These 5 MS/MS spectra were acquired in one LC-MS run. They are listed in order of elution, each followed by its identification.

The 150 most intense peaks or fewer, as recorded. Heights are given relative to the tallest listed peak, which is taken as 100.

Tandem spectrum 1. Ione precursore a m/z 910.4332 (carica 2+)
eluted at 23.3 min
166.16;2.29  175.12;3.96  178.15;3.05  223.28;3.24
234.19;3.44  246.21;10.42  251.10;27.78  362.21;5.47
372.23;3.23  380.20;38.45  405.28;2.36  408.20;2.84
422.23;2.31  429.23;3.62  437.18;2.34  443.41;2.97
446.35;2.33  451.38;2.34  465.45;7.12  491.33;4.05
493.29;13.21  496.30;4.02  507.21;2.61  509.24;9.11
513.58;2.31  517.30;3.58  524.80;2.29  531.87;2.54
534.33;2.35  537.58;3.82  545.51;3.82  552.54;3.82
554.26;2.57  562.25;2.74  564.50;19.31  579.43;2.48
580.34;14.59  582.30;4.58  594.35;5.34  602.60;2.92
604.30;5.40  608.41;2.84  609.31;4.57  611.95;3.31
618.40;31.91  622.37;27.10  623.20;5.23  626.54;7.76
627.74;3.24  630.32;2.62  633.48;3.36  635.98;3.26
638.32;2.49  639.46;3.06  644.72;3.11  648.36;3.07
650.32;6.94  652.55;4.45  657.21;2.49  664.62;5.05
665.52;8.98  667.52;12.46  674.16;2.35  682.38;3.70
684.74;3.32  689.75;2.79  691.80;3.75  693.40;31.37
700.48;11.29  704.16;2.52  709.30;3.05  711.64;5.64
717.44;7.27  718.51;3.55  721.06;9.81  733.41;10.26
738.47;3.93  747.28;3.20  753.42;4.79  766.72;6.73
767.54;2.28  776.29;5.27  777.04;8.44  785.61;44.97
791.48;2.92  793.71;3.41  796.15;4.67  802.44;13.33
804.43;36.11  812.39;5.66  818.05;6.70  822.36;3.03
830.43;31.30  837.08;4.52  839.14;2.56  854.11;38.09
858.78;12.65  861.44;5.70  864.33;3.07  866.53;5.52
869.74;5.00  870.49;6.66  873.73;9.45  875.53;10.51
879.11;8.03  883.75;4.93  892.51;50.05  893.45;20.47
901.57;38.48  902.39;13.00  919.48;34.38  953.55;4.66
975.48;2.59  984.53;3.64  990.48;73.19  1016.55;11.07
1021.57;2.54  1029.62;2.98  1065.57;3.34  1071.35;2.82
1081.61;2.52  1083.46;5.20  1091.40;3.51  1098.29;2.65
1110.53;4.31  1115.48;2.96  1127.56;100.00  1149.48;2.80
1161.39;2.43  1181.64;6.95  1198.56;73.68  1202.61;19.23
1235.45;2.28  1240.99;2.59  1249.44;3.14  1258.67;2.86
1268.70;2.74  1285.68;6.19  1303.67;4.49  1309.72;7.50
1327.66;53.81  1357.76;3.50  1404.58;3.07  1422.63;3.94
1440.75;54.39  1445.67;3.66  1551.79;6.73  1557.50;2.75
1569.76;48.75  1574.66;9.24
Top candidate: LHELEAHADADTAAEAR
Certainty: 99%
Alternatives: none
Theoretical neutral mass: 1818.8497 Da
Error: +1.2 ppm
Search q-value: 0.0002
Precursor neutral mass: 1818.852 Da
Stretches of unproven order: none
Peak annotations: y1 175.12 | a2 223.28 | y2 246.21 | b2 251.10 | b3-H2O 362.21 | b3 380.20 | y4-NH3 429.23 | y4 446.35 | b4 493.29 | b9^2 509.24 | y5 517.30 | y11^2 564.50 | a5 594.35 | b5-H2O 604.30 | y6 618.40 | b5 622.37 | b5 M+1 623.20 | a6 665.52 | b6 693.40 | y14^2 721.06 | y7 733.41 | y15^2 785.61 | a7 802.44 | y8 804.43 | b7-H2O 812.39 | b7 830.43 | y16^2 854.11 | y9 919.48 | y10 990.48 | b9 1016.55 | y11-NH3 1110.53 | y11 1127.56 | y12 1198.56 | b11 1202.61 | b12-H2O 1285.68 | b12 1303.67 | y13-H2O 1309.72 | y13 1327.66 | y14 1440.75 | b14 1445.67 | y15-H2O 1551.79 | y15 1569.76 | b15 1574.66

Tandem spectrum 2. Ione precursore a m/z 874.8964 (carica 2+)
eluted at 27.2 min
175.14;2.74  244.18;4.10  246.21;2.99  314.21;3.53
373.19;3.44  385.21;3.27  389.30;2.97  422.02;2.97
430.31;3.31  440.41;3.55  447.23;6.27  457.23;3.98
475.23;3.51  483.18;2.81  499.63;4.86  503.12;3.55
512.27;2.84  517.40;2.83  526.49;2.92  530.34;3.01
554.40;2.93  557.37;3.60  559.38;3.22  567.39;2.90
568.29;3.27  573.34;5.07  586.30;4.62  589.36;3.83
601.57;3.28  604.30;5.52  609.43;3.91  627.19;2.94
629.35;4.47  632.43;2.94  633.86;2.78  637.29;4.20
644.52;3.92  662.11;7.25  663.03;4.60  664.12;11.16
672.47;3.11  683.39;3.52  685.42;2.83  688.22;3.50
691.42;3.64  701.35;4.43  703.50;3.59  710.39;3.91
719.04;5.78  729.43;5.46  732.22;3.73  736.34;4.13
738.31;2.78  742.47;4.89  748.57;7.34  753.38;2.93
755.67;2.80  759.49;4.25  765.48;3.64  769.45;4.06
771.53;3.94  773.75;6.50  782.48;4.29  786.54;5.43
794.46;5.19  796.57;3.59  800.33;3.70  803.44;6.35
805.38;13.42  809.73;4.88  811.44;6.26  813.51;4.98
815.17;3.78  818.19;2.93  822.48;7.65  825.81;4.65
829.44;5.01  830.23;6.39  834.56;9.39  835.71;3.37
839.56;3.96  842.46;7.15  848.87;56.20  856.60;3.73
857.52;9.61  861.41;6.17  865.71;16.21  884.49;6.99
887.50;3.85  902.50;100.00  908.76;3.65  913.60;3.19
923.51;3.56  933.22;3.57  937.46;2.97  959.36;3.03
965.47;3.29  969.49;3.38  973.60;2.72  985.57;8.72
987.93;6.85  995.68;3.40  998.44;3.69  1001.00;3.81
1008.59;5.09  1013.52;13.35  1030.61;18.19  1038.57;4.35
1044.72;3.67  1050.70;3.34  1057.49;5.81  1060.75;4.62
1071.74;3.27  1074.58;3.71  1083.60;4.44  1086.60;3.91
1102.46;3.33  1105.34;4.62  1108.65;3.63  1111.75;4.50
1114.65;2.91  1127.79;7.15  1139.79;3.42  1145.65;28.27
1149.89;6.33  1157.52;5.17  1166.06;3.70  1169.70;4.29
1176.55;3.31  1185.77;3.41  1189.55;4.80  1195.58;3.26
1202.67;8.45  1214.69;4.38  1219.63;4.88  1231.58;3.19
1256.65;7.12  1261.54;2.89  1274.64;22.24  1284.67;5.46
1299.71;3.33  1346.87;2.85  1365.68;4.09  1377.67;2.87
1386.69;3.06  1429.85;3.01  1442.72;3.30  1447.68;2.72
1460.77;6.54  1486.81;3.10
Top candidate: GSGSWEDQPGGTNSLTR
Certainty: 99%
Alternatives: none
Theoretical neutral mass: 1747.7762 Da
Error: +1.2 ppm
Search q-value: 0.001
Precursor neutral mass: 1747.778 Da
Stretches of unproven order: G1-S4, G11-S14, L15-T16
Peak annotations: y1 175.14 | y3 389.30 | a5 447.23 | b5-H2O 457.23 | b5 475.23 | b6-H2O 586.30 | b6 604.30 | b7-H2O 701.35 | y7 748.57 | y8 805.38 | b8-H2O 829.44 | precursor-H2O^2 865.71 | y9-H2O 884.49 | y9 902.50 | y10-NH3 1013.52 | y10 1030.61 | y11 1145.65 | y12 1274.64 | y13-H2O 1442.72 | y13 1460.77

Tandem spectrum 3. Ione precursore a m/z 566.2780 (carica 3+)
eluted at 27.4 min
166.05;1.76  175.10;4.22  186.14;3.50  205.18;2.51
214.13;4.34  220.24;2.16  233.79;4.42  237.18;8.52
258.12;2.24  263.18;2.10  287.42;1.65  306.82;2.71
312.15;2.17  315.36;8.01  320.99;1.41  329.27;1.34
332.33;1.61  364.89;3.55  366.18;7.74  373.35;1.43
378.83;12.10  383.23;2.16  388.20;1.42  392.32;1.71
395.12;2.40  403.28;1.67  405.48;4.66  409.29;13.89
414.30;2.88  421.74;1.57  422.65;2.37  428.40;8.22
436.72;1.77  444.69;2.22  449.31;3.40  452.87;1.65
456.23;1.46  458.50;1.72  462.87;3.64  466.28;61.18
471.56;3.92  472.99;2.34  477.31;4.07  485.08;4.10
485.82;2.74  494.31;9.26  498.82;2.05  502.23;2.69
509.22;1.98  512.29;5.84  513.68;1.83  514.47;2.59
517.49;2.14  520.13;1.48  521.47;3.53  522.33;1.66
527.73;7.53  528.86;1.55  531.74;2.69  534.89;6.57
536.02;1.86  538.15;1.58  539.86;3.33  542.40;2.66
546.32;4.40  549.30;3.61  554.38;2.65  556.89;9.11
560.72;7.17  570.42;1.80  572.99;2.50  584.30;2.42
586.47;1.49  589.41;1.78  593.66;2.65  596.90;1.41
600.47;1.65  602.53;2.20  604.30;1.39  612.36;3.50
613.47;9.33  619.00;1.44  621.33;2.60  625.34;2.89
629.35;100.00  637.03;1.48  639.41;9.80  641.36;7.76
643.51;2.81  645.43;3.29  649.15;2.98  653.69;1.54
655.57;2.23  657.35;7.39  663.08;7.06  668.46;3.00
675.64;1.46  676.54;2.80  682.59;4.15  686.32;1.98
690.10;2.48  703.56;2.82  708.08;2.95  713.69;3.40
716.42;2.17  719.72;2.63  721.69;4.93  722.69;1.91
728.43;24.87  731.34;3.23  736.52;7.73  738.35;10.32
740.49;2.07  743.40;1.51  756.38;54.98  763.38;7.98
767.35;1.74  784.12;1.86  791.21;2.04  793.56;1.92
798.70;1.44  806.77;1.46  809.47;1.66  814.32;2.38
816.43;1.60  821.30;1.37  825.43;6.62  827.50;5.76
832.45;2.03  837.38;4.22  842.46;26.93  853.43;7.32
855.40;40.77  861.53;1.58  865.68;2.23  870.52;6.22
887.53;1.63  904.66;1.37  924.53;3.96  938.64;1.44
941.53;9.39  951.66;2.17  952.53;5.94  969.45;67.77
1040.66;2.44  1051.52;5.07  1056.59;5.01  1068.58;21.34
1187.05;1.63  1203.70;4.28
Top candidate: VHEQFDVNVYGPHR
Certainty: 99%
Alternatives: none
Theoretical neutral mass: 1695.8118 Da
Error: +0.2 ppm
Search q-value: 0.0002
Precursor neutral mass: 1695.812 Da
Stretches of unproven order: V1-H2, P12-H13
Peak annotations: y1 175.10 | b2 237.18 | y5^2 315.36 | b3 366.18 | b6^2 378.83 | y3 409.29 | b7^2 428.40 | y4-NH3 449.31 | y4 466.28 | b4 494.31 | y5-NH3 612.36 | y5 629.35 | b5 641.36 | y6 728.43 | b6-H2O 738.35 | b6 756.38 | y7 842.46 | b7 855.40 | y8 941.53 | b8 969.45 | y9 1056.59 | b9 1068.58 | y10 1203.70

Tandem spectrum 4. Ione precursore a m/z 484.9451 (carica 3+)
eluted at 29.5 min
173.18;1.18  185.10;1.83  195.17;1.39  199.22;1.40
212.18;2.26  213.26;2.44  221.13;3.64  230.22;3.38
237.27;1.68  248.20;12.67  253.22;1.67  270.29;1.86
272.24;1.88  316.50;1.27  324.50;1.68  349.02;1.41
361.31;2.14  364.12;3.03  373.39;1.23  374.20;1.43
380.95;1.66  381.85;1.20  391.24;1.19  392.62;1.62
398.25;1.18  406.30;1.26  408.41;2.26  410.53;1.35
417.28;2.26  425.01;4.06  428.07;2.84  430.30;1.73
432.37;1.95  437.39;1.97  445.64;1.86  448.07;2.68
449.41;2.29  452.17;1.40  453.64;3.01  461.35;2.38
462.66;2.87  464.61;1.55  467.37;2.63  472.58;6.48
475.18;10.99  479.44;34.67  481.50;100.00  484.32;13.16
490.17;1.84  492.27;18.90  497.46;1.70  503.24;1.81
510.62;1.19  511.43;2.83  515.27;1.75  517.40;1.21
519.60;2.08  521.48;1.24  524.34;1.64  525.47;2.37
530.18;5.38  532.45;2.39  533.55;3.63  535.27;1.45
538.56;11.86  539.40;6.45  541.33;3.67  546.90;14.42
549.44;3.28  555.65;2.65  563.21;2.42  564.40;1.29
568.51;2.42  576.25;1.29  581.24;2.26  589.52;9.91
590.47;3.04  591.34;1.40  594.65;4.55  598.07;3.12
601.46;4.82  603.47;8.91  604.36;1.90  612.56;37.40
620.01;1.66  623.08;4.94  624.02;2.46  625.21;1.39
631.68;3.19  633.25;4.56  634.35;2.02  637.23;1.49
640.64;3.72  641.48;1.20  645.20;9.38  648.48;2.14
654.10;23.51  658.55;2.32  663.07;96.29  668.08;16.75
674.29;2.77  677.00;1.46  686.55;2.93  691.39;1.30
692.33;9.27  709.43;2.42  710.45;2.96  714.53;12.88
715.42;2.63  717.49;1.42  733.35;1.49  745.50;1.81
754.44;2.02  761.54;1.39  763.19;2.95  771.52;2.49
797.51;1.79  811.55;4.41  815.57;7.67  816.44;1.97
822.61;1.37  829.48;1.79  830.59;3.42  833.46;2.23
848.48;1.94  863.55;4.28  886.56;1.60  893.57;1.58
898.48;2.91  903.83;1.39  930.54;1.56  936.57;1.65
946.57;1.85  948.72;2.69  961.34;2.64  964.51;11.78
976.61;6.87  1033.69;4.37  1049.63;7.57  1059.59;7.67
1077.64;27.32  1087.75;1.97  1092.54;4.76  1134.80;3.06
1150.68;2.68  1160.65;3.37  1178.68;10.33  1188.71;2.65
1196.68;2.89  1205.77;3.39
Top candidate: KTFDLRPYALTK
Certainty: 99%
Alternatives: none
Theoretical neutral mass: 1451.8136 Da
Error: -0.1 ppm
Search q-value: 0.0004
Precursor neutral mass: 1451.813 Da
Stretches of unproven order: F3-D4, L5-R6, P7-A9, T11-K12
Peak annotations: b2-H2O 212.18 | y2 248.20 | y3 361.31 | b4-NH3 475.18 | y8^2 481.50 | b4 492.27 | b9^2 546.90 | b10^2 or y10-H2O^2 603.47 | y10^2 612.56 | b11^2 or y11-H2O^2 654.10 | y11^2 663.07 | y6 692.33 | b9 1092.54

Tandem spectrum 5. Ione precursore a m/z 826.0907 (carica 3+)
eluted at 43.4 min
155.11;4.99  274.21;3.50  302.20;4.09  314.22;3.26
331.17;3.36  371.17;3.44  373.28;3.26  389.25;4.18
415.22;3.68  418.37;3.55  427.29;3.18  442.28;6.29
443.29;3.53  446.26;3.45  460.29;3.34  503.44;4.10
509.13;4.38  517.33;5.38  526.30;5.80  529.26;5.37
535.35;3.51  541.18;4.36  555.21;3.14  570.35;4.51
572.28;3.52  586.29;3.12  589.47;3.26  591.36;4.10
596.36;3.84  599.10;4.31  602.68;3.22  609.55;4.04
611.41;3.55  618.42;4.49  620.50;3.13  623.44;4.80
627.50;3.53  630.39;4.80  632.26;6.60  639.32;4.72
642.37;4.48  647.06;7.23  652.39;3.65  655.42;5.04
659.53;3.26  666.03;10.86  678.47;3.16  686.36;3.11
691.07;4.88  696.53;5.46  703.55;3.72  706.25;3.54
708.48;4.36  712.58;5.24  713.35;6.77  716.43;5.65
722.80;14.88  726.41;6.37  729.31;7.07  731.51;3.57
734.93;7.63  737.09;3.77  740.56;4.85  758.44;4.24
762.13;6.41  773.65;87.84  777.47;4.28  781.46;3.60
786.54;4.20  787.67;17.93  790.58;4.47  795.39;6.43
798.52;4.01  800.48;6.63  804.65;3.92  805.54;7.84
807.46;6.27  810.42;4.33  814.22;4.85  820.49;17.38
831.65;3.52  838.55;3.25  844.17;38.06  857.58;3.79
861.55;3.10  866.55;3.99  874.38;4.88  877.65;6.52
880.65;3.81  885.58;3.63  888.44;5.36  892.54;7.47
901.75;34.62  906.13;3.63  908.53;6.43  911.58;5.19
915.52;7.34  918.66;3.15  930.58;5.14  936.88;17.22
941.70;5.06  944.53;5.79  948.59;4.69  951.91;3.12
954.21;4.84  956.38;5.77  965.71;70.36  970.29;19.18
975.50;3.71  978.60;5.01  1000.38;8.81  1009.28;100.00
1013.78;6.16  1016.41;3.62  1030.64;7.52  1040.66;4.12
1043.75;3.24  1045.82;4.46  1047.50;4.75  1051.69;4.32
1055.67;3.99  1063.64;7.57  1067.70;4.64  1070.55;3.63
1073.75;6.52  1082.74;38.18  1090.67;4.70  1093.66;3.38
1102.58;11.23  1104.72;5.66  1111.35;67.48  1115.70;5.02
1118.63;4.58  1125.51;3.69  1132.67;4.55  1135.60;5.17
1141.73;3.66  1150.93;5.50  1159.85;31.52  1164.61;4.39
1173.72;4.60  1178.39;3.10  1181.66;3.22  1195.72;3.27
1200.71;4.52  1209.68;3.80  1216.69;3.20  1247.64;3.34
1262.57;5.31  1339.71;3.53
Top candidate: GTPGFSGADLENLVNEAALFAARR
Certainty: 99%
Alternatives: none
Theoretical neutral mass: 2475.2506 Da
Error: -0.1 ppm
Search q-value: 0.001
Precursor neutral mass: 2475.250 Da
Stretches of unproven order: G1-T2, L13-V14, N15-A22
Peak annotations: y2 331.17 | b5 460.29 | y12^2 666.03 | y13^2 722.80 | y22^3 773.65 | y14^2 787.67 | precursor-H2O^3 820.49 | y15^2 844.17 | y16^2 901.75 | y17^2 936.88 | y18^2 965.71 | y19-H2O^2 or y19-NH3^2 1000.38 | y19^2 1009.28 | y20^2 1082.74 | y21^2 1111.35 | y10 1118.63 | y22^2 1159.85

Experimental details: Conditions of this sample: run type: fraction series; organism: Candidatus Nanohaloarchaeum antarcticus with Halorubrum lacusprofundi (enrichment co-culture); material: cells (whole cell protein extract); extract: SDS-PAGE gel slice, in-gel trypsin digest; fraction: gel slice below 52 kDa. Digestion of the proteins employed trypsin. Mass spectrometer: Orbitrap Fusion Lumos. Fragment m/z values are accurate only to about 0.5.